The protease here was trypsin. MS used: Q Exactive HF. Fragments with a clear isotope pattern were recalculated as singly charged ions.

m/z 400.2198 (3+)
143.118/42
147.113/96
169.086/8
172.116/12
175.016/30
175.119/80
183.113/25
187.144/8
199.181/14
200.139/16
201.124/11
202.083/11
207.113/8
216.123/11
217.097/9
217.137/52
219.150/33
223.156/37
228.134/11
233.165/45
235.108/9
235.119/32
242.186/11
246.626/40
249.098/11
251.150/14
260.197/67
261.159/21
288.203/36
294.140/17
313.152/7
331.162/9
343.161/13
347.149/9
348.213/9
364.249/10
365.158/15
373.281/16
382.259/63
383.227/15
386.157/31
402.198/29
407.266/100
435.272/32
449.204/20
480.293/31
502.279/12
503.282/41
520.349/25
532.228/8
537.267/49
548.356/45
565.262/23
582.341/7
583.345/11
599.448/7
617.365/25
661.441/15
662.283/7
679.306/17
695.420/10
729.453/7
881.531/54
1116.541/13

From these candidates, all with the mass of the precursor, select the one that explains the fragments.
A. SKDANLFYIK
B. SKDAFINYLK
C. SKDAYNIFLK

(C)
Matching the b and y ions to the spectrum gives 4 for A, 4 for B and 8 for C.

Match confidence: 99%
Fragment annotation: y1 at 147.113; y2-H2O at 242.186; y2 at 260.197; b3-H2O at 313.152; b3 at 331.162; b4 at 402.198; y3 at 407.266; y4 at 520.349; a5 at 537.267; b5 at 565.262; y5-NH3 at 617.365; b6-NH3 at 662.283; b6 at 679.306